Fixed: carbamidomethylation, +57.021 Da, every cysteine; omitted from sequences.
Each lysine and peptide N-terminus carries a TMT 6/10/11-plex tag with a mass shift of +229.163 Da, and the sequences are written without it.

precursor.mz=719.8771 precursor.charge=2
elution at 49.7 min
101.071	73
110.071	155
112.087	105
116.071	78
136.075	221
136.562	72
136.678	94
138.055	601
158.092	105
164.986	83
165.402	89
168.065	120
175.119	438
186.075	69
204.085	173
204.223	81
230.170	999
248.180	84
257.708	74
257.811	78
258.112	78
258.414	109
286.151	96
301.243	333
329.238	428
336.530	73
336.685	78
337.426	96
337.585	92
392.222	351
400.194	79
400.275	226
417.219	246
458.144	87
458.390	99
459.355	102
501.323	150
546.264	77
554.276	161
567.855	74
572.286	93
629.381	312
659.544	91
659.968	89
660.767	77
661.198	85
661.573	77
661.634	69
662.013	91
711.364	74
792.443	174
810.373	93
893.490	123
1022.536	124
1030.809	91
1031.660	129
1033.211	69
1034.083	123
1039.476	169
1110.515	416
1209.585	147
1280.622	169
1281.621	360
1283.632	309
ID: VATQYTENQR - confident, 99%
Mods: only the fixed ones; Theoretical neutral mass: 1437.7415 Da; Mass error: -1.3 ppm; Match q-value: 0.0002; Protein: Rho guanine nucleotide exchange factor 5 (Arhgef5, E9Q7D5); Protein positions: 336-345; Residues the ladder does not order: N8-Q9
What each peak is: y1+ (175.12) | y3+ (417.22) | y4+ (546.26) | y6+ (810.37) | y8+ (1039.48) | y9+ (1110.52) | b1+ (329.24) | b2+ (400.28) | b3+ (501.32) | b4+ (629.38) | b5+ (792.44) | b6+ (893.49) | b7+ (1022.54) | y1-NH3+ (158.09) | y2-NH3+ (286.15) | y3-NH3+ (400.19) | a1+ (301.24) | parent-NH3++ (711.36) | imm(Q) (101.07) | imm(R-NH3) (112.09) | imm(Y) (136.08) | cleaved tag (230.17)

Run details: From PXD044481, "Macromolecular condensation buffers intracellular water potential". The sample is from Mus musculus. Conditions of this sample: material: primary lung fibroblasts; tmt channels: control, hypoosmotic, hyperosmotic, low temperature, high temperature (duplicates) mixed in one run. Digestion was done with trypsin. Tandem mass spectra were obtained on Q Exactive by means of HCD fragmentation.